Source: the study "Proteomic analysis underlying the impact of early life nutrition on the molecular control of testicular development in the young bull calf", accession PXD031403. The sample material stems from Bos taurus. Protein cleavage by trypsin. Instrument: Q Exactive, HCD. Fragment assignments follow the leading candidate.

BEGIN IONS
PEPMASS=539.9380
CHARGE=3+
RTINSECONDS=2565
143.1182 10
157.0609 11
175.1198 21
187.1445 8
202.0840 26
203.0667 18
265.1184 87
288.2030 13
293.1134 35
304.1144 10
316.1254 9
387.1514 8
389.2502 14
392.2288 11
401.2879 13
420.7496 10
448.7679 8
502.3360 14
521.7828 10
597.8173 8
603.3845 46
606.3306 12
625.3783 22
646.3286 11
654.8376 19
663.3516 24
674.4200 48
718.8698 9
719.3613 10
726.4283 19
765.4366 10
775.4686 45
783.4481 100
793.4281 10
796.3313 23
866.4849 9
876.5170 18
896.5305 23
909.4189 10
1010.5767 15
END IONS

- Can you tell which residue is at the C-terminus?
  Residue: arginine (R).

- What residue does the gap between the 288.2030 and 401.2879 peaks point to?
  The gap is 113.0849, which matches leucine or isoleucine (L/I), residue mass 113.0841.

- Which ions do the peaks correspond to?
  175.1198 [y1], 288.2030 [y2], 401.2879 [y3], 625.3783 [y5], 726.4283 [y6], 783.4481 [y7], 392.2288 [y7^2], 896.5305 [y8], 448.7679 [y8^2], 1010.5767 [y9], 606.3306 [y11^2], 663.3516 [y12^2], 293.1134 [b2], 765.4366 [y7-18], 597.8173 [y11-17^2], 654.8376 [y12-17^2], 718.8698 [y13-18^2], 719.3613 [y13-17^2], 265.1184 [a2], 202.0840 [int NS], 316.1254 [int NSN]

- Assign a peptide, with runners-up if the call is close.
  YENSNNLGTSHLLR
Estimated confidence: almost certain, 99%
Looks chimeric with: SDTTATLTIR, 2+, precursor 539.79. Ions: 203.0667 [b2], 304.1144 [b3], 389.2502 [y3], 502.3360 [y4], 603.3845 [y5], 674.4200 [y6], 775.4686 [y7], 876.5170 [y8]